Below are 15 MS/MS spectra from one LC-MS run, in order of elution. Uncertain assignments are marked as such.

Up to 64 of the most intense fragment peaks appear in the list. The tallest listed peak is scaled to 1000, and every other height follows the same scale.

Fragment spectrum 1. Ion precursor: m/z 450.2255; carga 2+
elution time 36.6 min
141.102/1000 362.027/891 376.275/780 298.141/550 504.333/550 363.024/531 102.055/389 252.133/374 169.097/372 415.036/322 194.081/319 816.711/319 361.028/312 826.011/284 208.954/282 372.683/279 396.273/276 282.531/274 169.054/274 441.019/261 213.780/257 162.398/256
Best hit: unidentified

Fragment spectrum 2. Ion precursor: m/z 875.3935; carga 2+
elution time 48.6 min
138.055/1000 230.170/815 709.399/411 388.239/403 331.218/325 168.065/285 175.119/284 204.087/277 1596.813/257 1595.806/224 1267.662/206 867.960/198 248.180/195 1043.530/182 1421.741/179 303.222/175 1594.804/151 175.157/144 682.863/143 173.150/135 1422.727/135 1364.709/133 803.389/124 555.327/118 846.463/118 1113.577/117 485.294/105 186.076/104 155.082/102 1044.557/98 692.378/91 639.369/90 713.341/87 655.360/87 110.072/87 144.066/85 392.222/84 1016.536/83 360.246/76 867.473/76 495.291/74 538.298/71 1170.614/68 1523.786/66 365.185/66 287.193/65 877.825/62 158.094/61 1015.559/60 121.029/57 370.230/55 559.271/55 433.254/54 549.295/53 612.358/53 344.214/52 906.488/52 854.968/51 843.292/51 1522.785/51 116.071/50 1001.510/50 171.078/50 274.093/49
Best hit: not identified

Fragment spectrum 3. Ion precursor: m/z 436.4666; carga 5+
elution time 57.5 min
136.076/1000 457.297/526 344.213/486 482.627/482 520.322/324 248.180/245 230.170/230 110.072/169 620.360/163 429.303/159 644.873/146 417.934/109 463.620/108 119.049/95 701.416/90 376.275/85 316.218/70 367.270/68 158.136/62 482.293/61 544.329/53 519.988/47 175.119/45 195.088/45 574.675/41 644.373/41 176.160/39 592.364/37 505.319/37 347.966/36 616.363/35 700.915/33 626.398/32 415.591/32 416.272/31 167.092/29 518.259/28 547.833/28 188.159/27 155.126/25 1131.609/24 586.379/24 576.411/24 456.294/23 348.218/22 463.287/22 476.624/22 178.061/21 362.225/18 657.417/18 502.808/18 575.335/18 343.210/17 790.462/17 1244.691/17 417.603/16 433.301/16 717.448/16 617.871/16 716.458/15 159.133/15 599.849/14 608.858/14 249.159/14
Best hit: none found

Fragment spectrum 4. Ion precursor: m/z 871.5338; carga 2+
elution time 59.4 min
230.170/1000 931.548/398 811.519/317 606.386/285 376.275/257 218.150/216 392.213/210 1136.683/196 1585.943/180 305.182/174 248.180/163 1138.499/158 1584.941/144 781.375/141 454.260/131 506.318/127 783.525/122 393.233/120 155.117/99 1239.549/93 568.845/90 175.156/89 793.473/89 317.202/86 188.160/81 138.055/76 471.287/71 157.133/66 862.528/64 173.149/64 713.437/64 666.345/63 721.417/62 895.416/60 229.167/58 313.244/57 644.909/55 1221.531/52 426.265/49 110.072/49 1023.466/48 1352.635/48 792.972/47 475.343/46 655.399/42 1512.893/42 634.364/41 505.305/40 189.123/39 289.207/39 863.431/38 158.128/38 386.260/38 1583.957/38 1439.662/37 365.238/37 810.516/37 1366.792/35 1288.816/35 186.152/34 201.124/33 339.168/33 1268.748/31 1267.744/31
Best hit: [TMT6plex]-SHK[TMT6plex]PLDMVK[TMT6plex] 0.99
Peak annotations: immonium H at 110.072; intact tag at 230.170; a(1) at 289.207; b(1) at 317.202; y(1) at 376.275; a(2) at 426.265; b(2) at 454.260; y(2) at 475.343; b(6)^2 at 568.845; y(3) at 606.386; b(7)^2 at 634.364; y(7)^2 at 644.909; y(8)^2 at 713.437; y(4) at 721.417; a(3) at 783.525; b(3) at 811.519; precursor-H2O^2 at 862.528; y(6) at 931.548; b(6) at 1136.683; y(7) at 1288.816; b(8) at 1366.792

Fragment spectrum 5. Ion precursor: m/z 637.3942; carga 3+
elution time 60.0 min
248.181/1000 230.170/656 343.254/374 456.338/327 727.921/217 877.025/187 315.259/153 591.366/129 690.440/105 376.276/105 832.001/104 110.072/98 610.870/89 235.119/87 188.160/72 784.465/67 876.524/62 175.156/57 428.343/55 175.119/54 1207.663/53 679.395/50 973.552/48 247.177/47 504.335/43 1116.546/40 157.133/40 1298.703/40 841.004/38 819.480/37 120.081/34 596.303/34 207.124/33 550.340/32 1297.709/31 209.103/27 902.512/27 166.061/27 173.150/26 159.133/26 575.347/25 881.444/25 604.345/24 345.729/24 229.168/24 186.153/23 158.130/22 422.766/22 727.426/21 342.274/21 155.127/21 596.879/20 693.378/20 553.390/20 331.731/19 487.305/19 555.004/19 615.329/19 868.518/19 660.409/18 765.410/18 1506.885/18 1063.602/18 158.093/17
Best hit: no reliable match

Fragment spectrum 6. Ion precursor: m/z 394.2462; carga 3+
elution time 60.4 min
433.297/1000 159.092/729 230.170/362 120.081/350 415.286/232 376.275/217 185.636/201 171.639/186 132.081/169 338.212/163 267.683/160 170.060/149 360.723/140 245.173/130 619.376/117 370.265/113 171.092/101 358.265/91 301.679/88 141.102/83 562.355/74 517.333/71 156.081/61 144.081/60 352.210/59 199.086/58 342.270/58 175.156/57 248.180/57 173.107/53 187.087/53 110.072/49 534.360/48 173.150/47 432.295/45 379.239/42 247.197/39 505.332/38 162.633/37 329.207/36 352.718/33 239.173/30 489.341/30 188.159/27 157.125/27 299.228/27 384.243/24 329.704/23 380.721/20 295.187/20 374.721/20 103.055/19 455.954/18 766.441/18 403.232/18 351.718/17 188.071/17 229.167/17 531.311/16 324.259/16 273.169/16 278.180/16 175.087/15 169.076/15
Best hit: no peptide assigned

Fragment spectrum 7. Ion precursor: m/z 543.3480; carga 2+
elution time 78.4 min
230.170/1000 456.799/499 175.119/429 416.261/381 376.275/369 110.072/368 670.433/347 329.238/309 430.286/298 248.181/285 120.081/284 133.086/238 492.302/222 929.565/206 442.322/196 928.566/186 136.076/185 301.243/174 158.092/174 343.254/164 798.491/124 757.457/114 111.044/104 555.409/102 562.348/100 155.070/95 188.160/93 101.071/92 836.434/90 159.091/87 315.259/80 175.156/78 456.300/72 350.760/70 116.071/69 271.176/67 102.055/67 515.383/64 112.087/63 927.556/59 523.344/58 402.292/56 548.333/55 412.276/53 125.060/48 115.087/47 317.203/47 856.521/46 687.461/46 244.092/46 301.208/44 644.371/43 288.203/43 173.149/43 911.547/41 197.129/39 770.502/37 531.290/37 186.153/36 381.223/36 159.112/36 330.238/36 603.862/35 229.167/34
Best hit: [TMT6plex]-VLLDQLR 0.90
Peak annotations: immonium Q at 101.071; immonium R-NH3 at 112.087; y(1)-NH3 at 158.092; y(1) at 175.119; intact tag at 230.170; y(2)-NH3 at 271.176; y(2) at 288.203; a(1) at 301.243; b(1) at 329.238; y(3) at 416.261; b(2) at 442.322; y(4) at 531.290; b(3) at 555.409; y(5) at 644.371; b(4) at 670.433; y(6) at 757.457; a(5) at 770.502; b(5) at 798.491

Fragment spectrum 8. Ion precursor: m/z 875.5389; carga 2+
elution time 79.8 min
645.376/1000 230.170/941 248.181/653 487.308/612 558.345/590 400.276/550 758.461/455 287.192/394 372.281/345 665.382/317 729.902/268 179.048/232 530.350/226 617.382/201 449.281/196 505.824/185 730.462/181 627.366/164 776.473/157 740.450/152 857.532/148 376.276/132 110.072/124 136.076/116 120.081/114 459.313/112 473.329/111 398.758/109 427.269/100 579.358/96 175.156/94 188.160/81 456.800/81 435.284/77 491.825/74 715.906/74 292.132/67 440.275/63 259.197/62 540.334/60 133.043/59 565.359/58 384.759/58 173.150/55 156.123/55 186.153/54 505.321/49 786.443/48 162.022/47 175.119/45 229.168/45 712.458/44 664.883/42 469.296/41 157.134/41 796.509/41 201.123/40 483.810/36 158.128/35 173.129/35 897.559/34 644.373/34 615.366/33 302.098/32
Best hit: none found

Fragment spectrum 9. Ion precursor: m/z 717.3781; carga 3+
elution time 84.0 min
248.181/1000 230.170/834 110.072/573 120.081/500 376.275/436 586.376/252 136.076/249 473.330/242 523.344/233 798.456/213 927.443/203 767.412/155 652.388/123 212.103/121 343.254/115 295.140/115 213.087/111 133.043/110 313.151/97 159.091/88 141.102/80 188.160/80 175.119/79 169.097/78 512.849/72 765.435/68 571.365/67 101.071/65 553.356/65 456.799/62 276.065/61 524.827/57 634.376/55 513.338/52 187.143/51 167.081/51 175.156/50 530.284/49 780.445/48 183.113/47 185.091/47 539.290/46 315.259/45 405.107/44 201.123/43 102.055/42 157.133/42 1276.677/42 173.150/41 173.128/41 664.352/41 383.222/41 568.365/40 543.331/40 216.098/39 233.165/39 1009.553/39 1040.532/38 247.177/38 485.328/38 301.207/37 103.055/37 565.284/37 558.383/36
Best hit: not identified

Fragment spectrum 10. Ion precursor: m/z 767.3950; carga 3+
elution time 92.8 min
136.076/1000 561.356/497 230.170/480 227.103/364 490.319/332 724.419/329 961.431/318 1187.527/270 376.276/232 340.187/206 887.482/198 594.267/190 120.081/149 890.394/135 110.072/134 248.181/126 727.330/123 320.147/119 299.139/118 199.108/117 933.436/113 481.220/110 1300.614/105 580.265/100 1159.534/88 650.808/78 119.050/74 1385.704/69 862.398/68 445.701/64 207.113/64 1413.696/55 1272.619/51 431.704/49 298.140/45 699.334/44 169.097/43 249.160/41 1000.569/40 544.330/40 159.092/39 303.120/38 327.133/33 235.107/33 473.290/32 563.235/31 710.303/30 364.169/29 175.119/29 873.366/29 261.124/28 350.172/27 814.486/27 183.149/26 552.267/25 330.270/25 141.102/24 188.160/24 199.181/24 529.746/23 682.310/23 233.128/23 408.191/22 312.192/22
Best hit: no reliable match

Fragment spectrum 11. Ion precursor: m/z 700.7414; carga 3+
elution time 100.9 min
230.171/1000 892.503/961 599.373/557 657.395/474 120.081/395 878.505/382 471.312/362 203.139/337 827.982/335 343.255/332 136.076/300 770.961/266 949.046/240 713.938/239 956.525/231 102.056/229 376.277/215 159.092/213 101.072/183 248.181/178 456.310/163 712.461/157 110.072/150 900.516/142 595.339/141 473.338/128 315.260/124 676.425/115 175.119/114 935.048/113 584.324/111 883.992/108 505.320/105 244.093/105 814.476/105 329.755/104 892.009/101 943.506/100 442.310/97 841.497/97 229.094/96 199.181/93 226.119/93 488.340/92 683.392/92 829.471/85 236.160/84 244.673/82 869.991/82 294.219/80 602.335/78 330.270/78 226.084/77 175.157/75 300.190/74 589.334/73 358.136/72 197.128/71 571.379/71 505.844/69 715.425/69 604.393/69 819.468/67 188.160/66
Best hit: no peptide assigned

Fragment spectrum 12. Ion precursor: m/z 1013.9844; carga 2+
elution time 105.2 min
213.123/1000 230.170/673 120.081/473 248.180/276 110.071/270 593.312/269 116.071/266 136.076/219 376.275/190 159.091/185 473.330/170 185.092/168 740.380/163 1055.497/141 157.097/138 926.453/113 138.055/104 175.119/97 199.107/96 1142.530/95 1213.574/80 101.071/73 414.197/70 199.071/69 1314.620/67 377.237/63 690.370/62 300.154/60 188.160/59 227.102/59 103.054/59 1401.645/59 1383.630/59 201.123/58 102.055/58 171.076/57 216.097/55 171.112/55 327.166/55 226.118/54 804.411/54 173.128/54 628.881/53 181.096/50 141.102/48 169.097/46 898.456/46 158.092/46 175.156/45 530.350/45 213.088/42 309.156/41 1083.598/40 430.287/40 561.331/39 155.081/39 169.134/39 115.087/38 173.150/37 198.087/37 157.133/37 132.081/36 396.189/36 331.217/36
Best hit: [TMT6plex]-FTDFWESATSPTQSPP 0.99
Peak annotations: immonium Q at 101.071; immonium E at 102.055; y(1) at 116.071; immonium F at 120.081; int. SP-CO at 157.097; immonium W at 159.091; int. PT-CO at 171.112; int. PT-H2O at 181.096; int. SP at 185.092; int. QS-H2O at 198.087; int. PT at 199.107; y(2) at 213.123; int. QS at 216.097; intact tag at 230.170; y(3) at 300.154; int. PTQ-H2O at 309.156; int. PTQ at 327.166; b(1) at 377.237; int. SPTQ at 414.197; b(3) at 593.312; b(4) at 740.380; b(5) at 926.453; b(6) at 1055.497; b(7) at 1142.530; b(8) at 1213.574; b(9) at 1314.620; b(10)-H2O at 1383.630; b(10) at 1401.645

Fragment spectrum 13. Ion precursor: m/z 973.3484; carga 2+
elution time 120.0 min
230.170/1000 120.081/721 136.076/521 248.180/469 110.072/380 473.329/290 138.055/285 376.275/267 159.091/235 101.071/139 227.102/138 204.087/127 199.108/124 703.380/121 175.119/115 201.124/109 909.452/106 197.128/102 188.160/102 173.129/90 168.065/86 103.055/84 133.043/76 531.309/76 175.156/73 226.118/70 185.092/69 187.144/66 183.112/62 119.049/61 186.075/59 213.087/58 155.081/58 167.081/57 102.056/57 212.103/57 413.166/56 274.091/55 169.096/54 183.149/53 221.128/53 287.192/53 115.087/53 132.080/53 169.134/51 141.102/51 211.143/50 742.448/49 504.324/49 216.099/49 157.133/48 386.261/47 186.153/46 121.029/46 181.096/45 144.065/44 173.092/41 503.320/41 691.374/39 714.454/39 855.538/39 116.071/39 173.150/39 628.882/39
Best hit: unidentified

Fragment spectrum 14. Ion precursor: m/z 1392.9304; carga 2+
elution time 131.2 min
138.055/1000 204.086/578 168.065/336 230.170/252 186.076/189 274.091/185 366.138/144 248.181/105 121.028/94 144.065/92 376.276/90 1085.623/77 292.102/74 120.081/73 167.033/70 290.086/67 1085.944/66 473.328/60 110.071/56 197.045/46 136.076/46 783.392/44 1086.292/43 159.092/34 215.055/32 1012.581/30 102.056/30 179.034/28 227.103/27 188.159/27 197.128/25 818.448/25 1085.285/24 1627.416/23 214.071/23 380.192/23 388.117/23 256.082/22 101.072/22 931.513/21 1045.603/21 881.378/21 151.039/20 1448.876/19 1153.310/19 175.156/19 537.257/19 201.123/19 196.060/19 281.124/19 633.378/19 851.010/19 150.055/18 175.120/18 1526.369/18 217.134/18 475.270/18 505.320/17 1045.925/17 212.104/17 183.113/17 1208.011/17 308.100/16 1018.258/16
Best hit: unassigned

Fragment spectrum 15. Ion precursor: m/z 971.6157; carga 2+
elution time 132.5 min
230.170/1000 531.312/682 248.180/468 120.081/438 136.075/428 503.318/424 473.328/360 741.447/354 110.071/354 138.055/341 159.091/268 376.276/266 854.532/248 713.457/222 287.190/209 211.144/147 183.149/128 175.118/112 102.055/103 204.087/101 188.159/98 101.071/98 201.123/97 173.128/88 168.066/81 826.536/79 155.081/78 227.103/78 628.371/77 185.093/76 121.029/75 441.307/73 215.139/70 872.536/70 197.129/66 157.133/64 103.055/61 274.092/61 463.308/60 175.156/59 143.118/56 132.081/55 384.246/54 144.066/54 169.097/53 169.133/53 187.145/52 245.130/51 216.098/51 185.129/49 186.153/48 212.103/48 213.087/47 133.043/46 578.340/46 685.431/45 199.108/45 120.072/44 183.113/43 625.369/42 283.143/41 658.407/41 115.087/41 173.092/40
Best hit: unassigned

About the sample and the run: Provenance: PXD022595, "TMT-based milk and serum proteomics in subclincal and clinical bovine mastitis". Sample source (organism): Bos taurus. Naturally occurring bovine mastitis was studied by quantifying milk and serum proteome changes in healthy cows, cows with subclinical mastitis and cows with clinical mastitis. Samples from individual cows were TMT sixplex labelled together with a pooled internal standard and analysed by shotgun LC-MS/MS; these runs are the serum sets. Sample details: material: serum. Enzyme used for proteolysis: trypsin. Acquisition instrument: Q Exactive.